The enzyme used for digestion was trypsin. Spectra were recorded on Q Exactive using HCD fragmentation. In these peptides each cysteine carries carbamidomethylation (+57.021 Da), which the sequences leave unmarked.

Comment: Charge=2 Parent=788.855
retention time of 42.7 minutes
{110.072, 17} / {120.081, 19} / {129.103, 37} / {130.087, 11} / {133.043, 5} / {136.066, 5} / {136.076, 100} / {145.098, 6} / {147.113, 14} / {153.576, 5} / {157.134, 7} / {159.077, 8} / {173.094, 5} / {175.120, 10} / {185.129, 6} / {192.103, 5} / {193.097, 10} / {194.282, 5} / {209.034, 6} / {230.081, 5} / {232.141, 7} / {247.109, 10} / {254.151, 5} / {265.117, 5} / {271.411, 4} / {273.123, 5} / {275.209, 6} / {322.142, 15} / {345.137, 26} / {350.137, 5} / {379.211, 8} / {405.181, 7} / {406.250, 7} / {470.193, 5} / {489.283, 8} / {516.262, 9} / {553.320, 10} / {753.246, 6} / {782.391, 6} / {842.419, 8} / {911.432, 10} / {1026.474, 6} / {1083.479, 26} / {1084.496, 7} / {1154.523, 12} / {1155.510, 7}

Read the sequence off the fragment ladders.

With m/z 788.855 and charge 2+, the precursor has a neutral mass of 1575.695 Da.

y fragments, read from the C-terminus, starting with one water and one proton (19.018):
y1 147.113: +128.095 = K
y2 275.209: +128.096 = K
y3 406.250: +131.041 = M
y4 553.320: +147.070 = F
y6 782.391: +229.071 = maybe D + N; order not shown
y7 911.432: +129.041 = E
y8 1026.474: +115.042 = tentatively D
y9 1083.479: +57.005 = G
y10 1154.523: +71.044 = A
From the final y ion to the full peptide (MH+): 422.18 = residues left unassigned

b fragments, read from the N-terminus, starting with one proton (1.007):
b2 159.077: +158.070 = maybe A + S, or G + T; order not shown
b3 322.142: +163.065 = Y

The complement of y 1154.523 lies 101.05 from b 322.142: T

What the steps support is <158.070>YTAG<115.042>E<229.071>FMKK; they leave the rest open.

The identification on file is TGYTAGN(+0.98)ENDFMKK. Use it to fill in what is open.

TG weighs 158.069, for the gap of 158.070.
N(+0.98) weighs 115.027, for the gap of 115.042.
ND weighs 229.070, for the gap of 229.071.
Peptide mass: 1575.688 Da (calculated).

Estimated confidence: 0.98
Assigned peaks: 147.113 = y1; 275.209 = y2; 406.250 = y3; 553.320 = y4; 782.391 = y6; 911.432 = y7; 1026.474 = y8; 1083.479 = y9; 1154.523 = y10; 159.077 = b2; 322.142 = b3; 129.103 = y1-H2O; 130.087 = y1-NH3; 405.181 = b4-H2O; 145.098 = int(TA-CO); 173.094 = int(TA); 230.081 = int(ND); 247.109 = int(YT-H2O); 265.117 = int(YT); 120.081 = imm(F); 136.076 = imm(Y)